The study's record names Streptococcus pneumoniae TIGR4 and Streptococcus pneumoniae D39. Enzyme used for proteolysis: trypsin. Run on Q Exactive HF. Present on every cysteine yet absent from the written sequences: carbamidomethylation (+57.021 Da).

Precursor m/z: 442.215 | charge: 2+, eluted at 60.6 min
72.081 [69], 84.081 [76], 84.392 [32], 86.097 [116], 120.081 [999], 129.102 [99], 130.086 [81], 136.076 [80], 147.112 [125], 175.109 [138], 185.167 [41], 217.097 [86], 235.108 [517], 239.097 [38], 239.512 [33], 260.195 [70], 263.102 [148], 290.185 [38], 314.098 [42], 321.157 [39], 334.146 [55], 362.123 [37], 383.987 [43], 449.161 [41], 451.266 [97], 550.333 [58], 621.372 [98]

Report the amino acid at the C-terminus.
K, lysine.

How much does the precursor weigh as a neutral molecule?
Taking the proton mass 1.00728 off the m/z and then multiplying by 2 gives 882.415 Da.

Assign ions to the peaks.
120.081 (imm F), 235.108 (a2), 263.102 (b2), 147.112 (y1), 86.097 (imm L/I), 129.102 (y1-18), 130.086 (y1-17), 84.081 (imm K-17), 260.195 (y2), 72.081 (imm V)

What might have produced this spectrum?
* FDM(ox)DVIK - probable, 90%

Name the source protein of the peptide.
PTS system sucrose-specific EIIBCA component (SPD_1664, A0A0H2ZRL6, Streptococcus pneumoniae), residues 607 to 613.